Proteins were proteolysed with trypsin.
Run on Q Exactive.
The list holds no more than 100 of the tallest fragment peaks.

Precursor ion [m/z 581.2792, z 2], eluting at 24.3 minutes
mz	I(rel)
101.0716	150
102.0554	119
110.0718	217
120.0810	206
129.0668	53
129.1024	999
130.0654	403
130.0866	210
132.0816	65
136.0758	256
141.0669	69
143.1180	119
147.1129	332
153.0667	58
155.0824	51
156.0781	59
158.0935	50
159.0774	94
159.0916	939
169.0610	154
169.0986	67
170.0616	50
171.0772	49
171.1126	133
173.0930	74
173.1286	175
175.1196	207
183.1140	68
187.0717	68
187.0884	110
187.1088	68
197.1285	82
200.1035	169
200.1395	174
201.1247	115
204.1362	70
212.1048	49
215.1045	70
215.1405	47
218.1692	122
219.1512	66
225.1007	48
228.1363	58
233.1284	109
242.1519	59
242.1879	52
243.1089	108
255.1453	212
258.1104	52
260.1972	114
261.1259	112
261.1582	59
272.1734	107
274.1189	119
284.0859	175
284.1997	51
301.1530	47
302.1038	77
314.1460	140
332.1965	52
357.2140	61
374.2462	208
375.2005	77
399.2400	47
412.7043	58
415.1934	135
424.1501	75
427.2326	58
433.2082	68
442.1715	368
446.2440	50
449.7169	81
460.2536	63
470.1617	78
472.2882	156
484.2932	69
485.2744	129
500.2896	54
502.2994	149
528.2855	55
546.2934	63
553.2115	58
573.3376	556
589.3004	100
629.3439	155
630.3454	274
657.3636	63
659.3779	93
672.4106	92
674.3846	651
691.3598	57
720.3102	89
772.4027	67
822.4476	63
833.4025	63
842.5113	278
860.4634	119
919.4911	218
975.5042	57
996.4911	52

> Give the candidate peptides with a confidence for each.
#1 EGDWTAQNIK: 0.99

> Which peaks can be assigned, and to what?
101.0716,imm Q
102.0554,a_1
129.1024,y_1-H2O
130.0866,y_1-NH3
147.1129,y_1
159.0774,a_2
159.0916,imm W
169.0610,b_2-H2O
187.0717,b_2
260.1972,y_2
284.0859,b_3-H2O
301.1530,int(TAQ)
314.1460,int(AQN)
357.2140,y_3-NH3
415.1934,int(TAQN)
427.2326,int(AQNI)
485.2744,y_4-NH3
502.2994,y_4
573.3376,y_5
657.3636,y_6-NH3
674.3846,y_6
860.4634,y_7
Further peaks fit a co-eluting peptide: IKPYLLNDGK, 2+, precursor 580.84. Ions: y_2 204.1362, b_2 242.1879, y_4 433.2082, y_5 546.2934, y_6 659.3779, b_7 842.5113, y_8 919.4911